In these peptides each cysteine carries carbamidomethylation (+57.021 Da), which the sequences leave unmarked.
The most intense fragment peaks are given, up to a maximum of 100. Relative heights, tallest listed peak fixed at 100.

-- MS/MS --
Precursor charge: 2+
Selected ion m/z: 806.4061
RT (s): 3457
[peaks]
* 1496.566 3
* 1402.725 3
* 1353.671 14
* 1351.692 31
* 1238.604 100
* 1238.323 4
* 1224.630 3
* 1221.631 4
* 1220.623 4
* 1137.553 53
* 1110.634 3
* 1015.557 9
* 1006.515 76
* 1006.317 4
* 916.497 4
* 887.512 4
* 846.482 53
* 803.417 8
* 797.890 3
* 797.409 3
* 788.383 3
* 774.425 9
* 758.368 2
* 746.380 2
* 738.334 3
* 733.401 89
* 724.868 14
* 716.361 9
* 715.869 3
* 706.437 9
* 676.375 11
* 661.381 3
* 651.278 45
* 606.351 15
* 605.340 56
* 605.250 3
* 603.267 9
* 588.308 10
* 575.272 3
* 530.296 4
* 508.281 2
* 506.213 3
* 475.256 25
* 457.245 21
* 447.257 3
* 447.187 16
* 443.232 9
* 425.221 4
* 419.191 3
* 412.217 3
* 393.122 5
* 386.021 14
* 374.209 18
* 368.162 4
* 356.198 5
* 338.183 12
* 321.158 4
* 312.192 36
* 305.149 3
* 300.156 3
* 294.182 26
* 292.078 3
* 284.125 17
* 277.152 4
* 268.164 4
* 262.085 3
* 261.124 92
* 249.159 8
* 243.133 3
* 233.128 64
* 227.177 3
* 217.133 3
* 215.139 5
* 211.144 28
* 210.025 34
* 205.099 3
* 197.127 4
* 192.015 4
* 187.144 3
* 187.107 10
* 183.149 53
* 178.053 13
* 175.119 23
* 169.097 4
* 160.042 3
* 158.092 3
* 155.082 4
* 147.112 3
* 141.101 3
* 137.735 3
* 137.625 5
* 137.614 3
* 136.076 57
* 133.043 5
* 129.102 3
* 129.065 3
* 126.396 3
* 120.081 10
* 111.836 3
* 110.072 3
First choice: YPITMCLGAPAVYR - 99%
PTMs: only the fixed ones
Calculated mass: 1610.7949 Da
Precursor mass error: +1.7 ppm
Matched intensity: 73%
Cleavages seen: 11 of 13
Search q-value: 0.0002
Source protein: medium-chain acyl-CoA ligase (ACSM1, A0ABI7Z394)
Protein positions: 309-322
Species: Felis catus
Fragment matches:
int GA 129.065
imm(C(cam)) 133.043
imm(Y) 136.076
int AP-CO 141.101
y(1)-NH3+ 158.092
int AP 169.097
y(1)+ 175.119
int PI-CO 183.149
int IT-CO 187.144
int IT-H2O 197.127
int PI 211.144
int IT 215.139
a(2)+ 233.128
b(2)+ 261.124
int PAV 268.164
int MC 292.078
int PIT-H2O 294.182
int PIT 312.192
y(2)-NH3+ 321.158
y(2)+ 338.183
b(3)-H2O+ 356.198
b(3)+ 374.209
int PITM 443.232
b(4)-H2O+ 457.245
b(4)+ 475.256
int ITMC 506.213
y(5)-NH3+ 588.308
int PITMC 603.267
y(5)+ 605.340
y(6)+ 676.375
y(13)-H2O++ 715.869
y(13)++ 724.868
y(7)+ 733.401
parent-H2O++ 797.409
parent-NH3++ 797.890
y(8)+ 846.482
y(9)+ 1006.515
y(10)+ 1137.553
y(11)+ 1238.604
y(12)+ 1351.692

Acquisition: The sample material stems from Felis catus. Experimental condition: strain: domestic short hair; material: kidney; health: AA amyloidosis with renal failure; setting: animal shelter. Digestion was done with trypsin. Peptides were fragmented with HCD and the spectra were recorded on Q Exactive.